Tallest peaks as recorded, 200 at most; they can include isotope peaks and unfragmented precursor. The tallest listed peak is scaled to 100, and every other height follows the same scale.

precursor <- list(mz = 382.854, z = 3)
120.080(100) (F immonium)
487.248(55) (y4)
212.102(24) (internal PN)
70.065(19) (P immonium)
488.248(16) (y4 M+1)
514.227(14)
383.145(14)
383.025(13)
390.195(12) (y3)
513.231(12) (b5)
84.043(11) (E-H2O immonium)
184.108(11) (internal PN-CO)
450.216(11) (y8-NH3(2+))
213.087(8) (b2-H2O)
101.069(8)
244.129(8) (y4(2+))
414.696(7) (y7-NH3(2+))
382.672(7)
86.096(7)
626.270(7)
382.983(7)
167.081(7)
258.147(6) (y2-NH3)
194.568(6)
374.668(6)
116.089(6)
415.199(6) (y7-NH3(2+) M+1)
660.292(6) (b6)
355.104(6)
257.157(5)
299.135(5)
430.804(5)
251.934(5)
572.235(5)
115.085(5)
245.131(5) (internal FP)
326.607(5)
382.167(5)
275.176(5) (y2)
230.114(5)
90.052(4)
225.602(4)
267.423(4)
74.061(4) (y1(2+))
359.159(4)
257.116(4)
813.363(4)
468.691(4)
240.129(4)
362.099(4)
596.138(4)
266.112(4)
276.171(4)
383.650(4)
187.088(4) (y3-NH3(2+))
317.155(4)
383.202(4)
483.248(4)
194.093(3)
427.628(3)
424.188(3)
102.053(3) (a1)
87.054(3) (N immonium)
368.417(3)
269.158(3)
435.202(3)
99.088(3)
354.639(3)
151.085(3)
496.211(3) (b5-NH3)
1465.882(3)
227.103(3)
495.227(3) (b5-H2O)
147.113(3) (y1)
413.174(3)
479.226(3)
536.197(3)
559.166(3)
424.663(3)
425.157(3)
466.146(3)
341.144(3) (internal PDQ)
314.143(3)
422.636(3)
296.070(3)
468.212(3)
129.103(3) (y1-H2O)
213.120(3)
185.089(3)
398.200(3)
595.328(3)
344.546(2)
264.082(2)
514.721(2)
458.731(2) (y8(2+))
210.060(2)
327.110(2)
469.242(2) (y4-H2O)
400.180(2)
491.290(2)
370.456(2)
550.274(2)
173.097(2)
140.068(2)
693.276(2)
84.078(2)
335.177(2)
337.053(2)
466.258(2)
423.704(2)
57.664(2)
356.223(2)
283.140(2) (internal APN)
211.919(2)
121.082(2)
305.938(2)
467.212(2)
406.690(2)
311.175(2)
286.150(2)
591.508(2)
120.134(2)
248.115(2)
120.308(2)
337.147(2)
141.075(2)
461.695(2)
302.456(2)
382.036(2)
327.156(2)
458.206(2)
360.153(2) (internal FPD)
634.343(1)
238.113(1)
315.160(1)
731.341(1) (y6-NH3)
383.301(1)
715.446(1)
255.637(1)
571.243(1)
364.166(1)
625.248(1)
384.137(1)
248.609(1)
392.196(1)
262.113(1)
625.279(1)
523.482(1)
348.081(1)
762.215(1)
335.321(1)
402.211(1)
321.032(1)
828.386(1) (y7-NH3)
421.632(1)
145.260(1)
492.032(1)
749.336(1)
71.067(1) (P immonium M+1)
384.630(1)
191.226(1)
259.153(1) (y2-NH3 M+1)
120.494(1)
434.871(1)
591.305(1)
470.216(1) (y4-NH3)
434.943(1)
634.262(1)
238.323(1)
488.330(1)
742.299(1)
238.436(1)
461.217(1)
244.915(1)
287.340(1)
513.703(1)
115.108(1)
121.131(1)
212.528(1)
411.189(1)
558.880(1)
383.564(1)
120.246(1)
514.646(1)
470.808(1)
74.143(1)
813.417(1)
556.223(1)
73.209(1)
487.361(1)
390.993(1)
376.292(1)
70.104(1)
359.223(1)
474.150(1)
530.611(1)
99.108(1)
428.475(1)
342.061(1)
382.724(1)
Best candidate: ETAPNFPDQK
Estimated confidence: 0.99
Theoretical neutral mass: 1145.5353 Da; Share of listed intensity explained: 47%; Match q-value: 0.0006; Observed mass: 1145.540 Da; Order not fixed by the main ion series: E1-T2, A3-N5

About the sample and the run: This one is from Haloferax mediterranei ATCC 33500. Sample details: strain: R-4 (ATCC 33500); material: membrane fraction (detergent micelles); genotype: wild type; treatment: anaerobic with 50 mM nitrate (denitrifying); time: 6 days anaerobic incubation; medium: 20% salt water with 0.5% yeast extract; extract: Triton X-100 solubilised membrane proteins; method: reversed-phase peptide LC, positive ESI QTOF, Auto MS/MS. Digestion of the proteins employed trypsin. Fragment ions were generated by CID.